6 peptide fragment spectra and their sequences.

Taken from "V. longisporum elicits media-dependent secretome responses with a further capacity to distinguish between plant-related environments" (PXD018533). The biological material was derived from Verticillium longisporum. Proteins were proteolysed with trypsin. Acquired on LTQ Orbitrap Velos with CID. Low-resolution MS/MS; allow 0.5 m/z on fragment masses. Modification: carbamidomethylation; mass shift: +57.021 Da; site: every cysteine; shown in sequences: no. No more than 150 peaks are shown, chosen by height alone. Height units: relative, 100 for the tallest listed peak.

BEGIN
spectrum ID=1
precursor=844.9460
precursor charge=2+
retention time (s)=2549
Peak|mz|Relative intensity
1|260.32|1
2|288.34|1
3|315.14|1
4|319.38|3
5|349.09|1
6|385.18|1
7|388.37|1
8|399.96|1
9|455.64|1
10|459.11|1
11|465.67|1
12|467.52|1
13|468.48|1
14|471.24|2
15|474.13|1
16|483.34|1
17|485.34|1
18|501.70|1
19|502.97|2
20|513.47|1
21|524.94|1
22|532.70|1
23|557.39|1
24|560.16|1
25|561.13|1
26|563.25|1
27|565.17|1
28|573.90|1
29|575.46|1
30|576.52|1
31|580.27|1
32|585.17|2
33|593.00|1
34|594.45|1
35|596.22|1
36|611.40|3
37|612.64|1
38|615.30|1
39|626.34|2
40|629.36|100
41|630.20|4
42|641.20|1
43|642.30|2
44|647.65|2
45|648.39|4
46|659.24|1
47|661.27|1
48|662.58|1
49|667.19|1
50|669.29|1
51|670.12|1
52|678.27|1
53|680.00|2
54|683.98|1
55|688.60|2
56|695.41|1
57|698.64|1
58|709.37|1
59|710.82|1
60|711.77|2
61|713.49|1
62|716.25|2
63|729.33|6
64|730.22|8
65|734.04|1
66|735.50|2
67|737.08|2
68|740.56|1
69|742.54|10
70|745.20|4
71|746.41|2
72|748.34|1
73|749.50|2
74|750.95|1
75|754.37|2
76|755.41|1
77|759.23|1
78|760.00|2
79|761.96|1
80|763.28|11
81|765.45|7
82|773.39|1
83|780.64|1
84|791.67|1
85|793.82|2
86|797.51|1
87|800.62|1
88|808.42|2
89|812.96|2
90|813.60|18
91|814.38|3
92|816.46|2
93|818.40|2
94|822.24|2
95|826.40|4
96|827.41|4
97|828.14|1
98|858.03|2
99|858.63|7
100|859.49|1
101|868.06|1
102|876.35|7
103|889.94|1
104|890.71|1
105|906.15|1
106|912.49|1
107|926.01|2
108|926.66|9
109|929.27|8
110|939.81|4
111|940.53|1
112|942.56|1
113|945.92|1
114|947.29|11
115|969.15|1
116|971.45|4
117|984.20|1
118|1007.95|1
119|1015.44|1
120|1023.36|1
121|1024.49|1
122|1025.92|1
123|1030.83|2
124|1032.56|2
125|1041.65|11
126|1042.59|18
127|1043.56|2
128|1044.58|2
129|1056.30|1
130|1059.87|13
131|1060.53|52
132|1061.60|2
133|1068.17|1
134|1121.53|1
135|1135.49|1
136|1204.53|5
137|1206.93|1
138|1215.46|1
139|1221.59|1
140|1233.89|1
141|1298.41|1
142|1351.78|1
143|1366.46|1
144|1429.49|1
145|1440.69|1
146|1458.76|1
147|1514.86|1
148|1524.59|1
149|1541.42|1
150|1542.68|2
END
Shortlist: {"GLGEQYDIAIPSGQLK": "very strong, 99%"}
Modifications: none | Matched intensity: 57% | Measured neutral mass: 1687.877 Da | Residues whose order the peaks leave open: G1-L2, G3-Q5, P11-K16
Ions assigned: 611.40 (y6-H2O); 629.36 (y6); 648.39 (b6); 742.54 (y7); 745.20 (b7-H2O); 760.00 (y14++); 763.28 (b7); 813.60 (y8); 876.35 (b8); 926.66 (y9); 929.27 (b9-H2O); 947.29 (b9); 1032.56 (a10); 1041.65 (y10); 1042.59 (b10-H2O); 1060.53 (b10); 1061.60 (b10 13C); 1204.53 (y11)

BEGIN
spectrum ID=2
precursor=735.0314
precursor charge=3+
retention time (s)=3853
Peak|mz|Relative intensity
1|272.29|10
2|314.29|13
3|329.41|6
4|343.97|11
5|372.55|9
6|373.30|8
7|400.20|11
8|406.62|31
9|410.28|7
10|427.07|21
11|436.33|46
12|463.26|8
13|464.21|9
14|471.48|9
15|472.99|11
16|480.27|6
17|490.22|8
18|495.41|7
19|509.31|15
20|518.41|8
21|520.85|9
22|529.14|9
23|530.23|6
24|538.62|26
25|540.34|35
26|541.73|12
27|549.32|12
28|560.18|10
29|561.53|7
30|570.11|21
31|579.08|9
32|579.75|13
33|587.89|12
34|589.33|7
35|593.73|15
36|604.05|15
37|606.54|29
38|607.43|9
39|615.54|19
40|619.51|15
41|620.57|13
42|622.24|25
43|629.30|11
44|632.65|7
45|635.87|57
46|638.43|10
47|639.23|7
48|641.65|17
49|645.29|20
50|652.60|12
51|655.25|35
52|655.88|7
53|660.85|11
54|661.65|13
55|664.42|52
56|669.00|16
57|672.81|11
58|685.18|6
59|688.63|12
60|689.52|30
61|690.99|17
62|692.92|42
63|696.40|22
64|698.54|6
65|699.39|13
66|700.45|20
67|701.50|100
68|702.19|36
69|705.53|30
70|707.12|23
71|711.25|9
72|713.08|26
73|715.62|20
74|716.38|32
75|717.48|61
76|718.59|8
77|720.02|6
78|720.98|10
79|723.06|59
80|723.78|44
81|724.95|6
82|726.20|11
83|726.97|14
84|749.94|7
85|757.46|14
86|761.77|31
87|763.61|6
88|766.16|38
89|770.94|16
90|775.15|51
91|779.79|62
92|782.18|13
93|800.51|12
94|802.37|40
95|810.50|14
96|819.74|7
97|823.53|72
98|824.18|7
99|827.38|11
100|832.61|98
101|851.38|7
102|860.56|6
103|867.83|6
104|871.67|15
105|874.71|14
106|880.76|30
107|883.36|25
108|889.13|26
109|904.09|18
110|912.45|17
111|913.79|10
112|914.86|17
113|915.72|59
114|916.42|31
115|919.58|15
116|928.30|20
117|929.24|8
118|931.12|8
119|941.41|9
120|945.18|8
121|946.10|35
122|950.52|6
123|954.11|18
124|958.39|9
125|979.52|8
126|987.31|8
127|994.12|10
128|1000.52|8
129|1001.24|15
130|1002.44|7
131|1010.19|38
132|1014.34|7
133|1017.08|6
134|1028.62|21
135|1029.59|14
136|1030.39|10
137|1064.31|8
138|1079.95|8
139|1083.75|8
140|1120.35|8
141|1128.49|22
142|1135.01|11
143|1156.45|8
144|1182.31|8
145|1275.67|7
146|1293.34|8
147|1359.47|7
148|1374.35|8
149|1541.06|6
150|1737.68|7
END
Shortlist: {"IAELLDFINVM[Oxidation]TYDLM[Oxidation]NR": "very strong, 99%"}
Modifications: oxidation on M11 and oxidation on M16 | Matched intensity: 27% | Measured neutral mass: 2202.072 Da | Residues whose order the peaks leave open: I1-A2, M16-R18
Ions assigned: 314.29 (b3); 436.33 (y3); 540.34 (b5); 549.32 (y4); 587.89 (y9++); 638.43 (b11++); 655.25 (b6); 664.42 (y5); 701.50 (y11++); 761.77 (b13-H2O++); 775.15 (y12++); 802.37 (b7); 827.38 (y6); 832.61 (y13++); 889.13 (y14++); 915.72 (b8); 928.30 (y7); 929.24 (y7 13C); 1010.19 (y16++); 1128.49 (b10); 1275.67 (b11)

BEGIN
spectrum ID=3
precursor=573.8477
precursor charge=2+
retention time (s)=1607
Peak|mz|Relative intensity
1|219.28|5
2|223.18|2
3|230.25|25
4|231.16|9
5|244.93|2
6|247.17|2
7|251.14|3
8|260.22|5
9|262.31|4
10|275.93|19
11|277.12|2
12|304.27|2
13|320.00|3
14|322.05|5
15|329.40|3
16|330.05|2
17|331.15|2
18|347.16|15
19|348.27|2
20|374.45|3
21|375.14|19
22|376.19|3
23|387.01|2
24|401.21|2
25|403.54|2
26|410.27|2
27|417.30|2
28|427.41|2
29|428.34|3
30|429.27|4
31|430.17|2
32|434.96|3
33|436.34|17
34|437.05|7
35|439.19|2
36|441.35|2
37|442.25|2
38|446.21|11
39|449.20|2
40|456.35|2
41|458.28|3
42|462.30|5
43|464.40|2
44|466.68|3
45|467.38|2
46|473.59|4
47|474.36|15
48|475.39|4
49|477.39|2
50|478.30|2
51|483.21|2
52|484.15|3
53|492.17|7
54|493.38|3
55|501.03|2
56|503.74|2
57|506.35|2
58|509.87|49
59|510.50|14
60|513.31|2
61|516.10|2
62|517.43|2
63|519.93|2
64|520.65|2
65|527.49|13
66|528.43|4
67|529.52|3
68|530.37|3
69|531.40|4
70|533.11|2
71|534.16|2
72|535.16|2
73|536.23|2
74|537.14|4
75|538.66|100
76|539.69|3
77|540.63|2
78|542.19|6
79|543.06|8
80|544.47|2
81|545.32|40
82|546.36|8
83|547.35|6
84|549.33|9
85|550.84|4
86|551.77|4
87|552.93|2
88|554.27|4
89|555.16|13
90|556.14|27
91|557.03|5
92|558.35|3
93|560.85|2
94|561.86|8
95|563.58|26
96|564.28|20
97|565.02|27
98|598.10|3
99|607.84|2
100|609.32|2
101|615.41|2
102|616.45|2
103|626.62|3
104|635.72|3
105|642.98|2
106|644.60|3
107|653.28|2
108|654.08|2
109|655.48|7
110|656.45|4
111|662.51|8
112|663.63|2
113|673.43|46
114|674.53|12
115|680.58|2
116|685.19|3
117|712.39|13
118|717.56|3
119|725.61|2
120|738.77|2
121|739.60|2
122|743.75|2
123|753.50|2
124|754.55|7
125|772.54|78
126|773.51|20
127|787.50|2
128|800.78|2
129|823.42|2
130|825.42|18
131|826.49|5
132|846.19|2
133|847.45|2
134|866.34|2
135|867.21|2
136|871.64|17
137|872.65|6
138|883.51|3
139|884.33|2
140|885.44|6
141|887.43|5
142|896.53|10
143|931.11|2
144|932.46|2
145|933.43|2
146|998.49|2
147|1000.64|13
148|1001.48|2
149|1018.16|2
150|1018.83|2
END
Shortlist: {"GAFVVKPTSLK": "very strong, 99%"}
Modifications: none | Matched intensity: 40% | Measured neutral mass: 1145.681 Da | Residues whose order the peaks leave open: G1-A2, P7-T8
Ions assigned: 260.22 (y2); 275.93 (b3); 347.16 (y3); 375.14 (b4); 376.19 (b4 13C); 436.34 (y8++); 474.36 (b5); 475.39 (b5 13C); 509.87 (y9++); 545.32 (y5); 546.36 (y5 13C); 565.02 (p-H2O++); 673.43 (y6); 674.53 (y6 13C); 772.54 (y7); 773.51 (y7 13C); 871.64 (y8); 872.65 (y8 13C); 887.43 (b9); 1000.64 (b10); 1001.48 (b10 13C)

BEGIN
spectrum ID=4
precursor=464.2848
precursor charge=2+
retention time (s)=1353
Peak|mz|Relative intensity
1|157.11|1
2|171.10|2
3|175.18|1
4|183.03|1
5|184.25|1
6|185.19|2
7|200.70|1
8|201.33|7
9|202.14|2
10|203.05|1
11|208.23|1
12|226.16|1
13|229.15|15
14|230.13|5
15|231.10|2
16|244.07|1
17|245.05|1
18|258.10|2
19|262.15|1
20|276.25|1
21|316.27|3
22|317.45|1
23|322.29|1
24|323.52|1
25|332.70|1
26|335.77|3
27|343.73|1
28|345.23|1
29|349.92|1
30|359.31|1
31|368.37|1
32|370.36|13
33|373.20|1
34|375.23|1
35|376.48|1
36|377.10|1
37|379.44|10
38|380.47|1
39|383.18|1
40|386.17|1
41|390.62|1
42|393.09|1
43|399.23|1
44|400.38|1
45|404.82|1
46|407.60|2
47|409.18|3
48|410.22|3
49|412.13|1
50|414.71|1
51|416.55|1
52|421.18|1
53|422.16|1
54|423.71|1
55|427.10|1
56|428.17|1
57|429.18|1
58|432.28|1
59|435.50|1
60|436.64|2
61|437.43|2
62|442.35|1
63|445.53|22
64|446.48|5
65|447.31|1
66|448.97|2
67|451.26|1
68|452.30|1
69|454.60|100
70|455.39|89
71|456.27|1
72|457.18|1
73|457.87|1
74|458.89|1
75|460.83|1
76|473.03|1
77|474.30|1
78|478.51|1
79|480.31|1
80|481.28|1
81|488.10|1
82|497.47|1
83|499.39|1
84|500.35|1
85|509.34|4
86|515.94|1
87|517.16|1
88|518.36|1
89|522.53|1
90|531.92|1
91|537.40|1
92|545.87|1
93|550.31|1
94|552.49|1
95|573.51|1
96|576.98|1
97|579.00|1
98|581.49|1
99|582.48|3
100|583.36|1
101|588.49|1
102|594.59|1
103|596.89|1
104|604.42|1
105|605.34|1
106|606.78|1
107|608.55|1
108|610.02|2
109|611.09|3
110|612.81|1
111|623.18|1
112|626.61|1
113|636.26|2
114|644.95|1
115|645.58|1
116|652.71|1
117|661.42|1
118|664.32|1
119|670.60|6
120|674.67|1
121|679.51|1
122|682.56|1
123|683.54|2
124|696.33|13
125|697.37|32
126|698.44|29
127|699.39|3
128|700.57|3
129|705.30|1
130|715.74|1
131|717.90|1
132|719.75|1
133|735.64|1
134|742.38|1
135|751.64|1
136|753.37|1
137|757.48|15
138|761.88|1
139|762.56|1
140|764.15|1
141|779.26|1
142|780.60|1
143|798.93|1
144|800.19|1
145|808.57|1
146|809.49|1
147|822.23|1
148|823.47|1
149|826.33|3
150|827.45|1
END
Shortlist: {"VASPVVVTR": "strong, 90%"}
Modifications: none | Matched intensity: 30% | Measured neutral mass: 926.555 Da | Residues whose order the peaks leave open: V1-A2, P4-V5, V6-R9
Ions assigned: 171.10 (b2); 335.77 (y6++); 370.36 (y7-H2O++); 379.44 (y7++); 454.60 (b5); 670.60 (y6); 757.48 (y7)

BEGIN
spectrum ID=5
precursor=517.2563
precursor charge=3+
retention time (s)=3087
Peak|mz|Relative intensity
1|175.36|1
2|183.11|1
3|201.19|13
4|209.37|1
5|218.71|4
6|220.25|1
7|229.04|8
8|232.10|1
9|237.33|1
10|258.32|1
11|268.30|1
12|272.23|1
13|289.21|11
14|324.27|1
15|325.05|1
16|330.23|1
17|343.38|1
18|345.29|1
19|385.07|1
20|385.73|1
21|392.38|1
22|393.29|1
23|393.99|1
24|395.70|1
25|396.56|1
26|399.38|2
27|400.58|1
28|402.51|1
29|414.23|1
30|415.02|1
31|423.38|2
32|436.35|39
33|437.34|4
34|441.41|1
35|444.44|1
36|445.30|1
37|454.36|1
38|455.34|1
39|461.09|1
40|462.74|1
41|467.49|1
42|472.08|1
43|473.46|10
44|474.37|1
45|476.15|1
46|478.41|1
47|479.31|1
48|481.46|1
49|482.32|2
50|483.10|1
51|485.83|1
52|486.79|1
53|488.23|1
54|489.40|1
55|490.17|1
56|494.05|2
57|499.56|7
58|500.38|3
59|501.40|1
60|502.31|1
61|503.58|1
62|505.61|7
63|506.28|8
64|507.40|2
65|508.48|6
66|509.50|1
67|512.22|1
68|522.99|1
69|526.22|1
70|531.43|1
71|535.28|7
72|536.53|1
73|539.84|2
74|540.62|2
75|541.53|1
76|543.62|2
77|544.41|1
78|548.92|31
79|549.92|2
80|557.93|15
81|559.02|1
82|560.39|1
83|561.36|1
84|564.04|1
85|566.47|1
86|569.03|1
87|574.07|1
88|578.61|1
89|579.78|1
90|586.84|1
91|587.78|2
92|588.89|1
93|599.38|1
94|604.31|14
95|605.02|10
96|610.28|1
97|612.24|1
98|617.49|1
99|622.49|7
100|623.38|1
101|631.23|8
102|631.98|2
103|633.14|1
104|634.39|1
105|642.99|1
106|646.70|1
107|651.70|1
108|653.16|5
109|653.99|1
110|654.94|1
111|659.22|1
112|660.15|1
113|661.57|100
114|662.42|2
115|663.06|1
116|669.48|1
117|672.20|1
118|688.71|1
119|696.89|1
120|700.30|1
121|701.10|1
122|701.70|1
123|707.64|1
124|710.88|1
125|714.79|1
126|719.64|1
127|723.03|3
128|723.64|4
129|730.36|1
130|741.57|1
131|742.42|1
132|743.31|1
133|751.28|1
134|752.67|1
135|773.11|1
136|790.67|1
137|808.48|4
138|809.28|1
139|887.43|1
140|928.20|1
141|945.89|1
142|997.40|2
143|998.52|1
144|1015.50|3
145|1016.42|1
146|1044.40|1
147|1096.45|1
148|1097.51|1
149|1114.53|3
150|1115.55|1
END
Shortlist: {"DLNYVHWSVFGGR": "very strong, 99%"}
Modifications: none | Matched intensity: 69% | Measured neutral mass: 1548.747 Da | Residues whose order the peaks leave open: D1-L2, W7-S8, G11-R13
Ions assigned: 201.19 (a2); 218.71 (y4++); 229.04 (b2); 289.21 (y3); 436.35 (y4); 437.34 (y4 13C); 473.46 (y8++); 506.28 (b4); 507.40 (b4 13C); 508.48 (b8++); 535.28 (y5); 548.92 (b9-H2O++); 557.93 (b9++); 604.31 (y10++); 631.23 (b10++); 661.57 (y11++); 808.48 (y7); 809.28 (y7 13C); 997.40 (b8-H2O); 998.52 (b8-H2O 13C); 1015.50 (b8); 1016.42 (b8 13C); 1114.53 (b9); 1115.55 (b9 13C)

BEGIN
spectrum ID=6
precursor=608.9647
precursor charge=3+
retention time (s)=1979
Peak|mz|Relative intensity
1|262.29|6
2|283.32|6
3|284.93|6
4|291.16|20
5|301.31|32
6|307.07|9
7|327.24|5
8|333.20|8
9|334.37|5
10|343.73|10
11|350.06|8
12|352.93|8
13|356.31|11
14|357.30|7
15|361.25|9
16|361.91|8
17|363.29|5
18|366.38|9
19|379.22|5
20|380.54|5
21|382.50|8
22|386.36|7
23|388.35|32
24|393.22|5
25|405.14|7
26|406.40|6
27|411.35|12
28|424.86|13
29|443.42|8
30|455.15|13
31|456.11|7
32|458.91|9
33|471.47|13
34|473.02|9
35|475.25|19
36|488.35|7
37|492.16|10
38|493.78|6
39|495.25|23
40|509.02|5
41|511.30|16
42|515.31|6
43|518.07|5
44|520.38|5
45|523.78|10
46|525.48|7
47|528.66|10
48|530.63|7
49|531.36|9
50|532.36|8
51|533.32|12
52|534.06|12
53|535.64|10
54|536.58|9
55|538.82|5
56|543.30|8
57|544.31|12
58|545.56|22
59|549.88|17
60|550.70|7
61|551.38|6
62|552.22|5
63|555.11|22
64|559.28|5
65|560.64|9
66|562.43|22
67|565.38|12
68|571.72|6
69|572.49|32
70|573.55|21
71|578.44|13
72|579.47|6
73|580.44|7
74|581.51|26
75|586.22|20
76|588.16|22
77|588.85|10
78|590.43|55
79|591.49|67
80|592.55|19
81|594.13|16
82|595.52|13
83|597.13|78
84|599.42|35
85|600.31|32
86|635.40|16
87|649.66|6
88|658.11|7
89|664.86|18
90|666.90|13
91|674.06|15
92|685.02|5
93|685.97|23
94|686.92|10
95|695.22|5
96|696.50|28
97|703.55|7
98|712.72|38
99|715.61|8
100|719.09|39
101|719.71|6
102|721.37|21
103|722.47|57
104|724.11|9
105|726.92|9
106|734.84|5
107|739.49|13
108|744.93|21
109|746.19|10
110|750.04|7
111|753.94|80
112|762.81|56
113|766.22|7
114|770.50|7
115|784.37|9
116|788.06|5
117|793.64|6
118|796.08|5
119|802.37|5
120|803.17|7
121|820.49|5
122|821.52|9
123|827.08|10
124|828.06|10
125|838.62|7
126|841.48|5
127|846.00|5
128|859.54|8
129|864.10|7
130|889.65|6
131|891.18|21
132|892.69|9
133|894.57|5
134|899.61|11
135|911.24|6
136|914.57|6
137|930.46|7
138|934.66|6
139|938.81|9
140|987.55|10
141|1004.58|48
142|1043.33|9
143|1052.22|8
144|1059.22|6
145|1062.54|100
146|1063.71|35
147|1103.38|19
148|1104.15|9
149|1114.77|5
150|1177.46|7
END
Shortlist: {"LGNVAYGSEIVSCSSPGK": "very strong, 99%"}
Modifications: only the fixed ones | Matched intensity: 24% | Measured neutral mass: 1823.872 Da | Residues whose order the peaks leave open: L1-G2, N3-V4, Y6-E9, P16-K18
Ions assigned: 283.32 (y3-H2O); 301.31 (y3); 356.31 (a4); 361.91 (y7++); 366.38 (b4-H2O); 388.35 (y4); 411.35 (y8++); 475.25 (y5); 590.43 (a6); 635.40 (y6); 685.97 (y13++); 721.37 (y14++); 722.47 (y7); 753.94 (b15-H2O++); 762.81 (b15++); 821.52 (y8); 828.06 (y16++); 934.66 (y9); 1004.58 (b10)